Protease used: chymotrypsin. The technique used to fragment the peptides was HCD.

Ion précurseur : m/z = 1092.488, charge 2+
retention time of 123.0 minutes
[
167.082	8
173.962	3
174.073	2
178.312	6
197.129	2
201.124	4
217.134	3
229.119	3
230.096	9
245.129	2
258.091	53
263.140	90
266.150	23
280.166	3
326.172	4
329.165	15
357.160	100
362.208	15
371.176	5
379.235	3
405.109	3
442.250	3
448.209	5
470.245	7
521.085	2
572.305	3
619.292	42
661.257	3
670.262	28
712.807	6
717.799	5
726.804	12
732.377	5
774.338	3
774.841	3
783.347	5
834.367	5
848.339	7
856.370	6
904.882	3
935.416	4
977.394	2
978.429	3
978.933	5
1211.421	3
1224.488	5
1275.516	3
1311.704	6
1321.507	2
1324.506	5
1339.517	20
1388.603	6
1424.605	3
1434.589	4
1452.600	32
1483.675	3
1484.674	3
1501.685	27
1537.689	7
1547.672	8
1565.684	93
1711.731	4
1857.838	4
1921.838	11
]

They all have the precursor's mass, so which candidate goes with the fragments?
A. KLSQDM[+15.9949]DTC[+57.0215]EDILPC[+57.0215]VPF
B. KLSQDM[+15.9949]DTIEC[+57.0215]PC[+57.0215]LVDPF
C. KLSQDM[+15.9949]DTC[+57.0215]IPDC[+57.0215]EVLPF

Answer: A

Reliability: 99%
Fragment ions: 197.129 is int. VP, 201.124 is int. LS, 229.119 is int. DI, 230.096 is int. PC[+57.0215]-CO, 245.129 is y2-H2O, 258.091 is int. PC[+57.0215], 263.140 is y2, 357.160 is int. PC[+57.0215]V, 362.208 is y3, 371.176 is int. LPC[+57.0215], 405.109 is int. C[+57.0215]ED, 470.245 is int. LPC[+57.0215]V, 572.305 is b5, 619.292 is y5, 661.257 is b11-H2O 2+, 670.262 is b11 2+, 717.799 is b12-H2O 2+, 726.804 is b12 2+, 732.377 is y6, 774.338 is b13-H2O 2+, 774.841 is b13-NH3 2+, 783.347 is b13 2+, 834.367 is b7, 935.416 is b8, 1224.488 is b10, 1275.516 is b11-CH4SO, 1321.507 is b11-H2O, 1339.517 is b11, 1388.603 is b12-CH4SO, 1424.605 is a12, 1434.589 is b12-H2O, 1452.600 is b12, 1501.685 is b13-CH4SO, 1537.689 is a13, 1547.672 is b13-H2O, 1565.684 is b13, 1857.838 is b16-CH4SO, 1921.838 is b16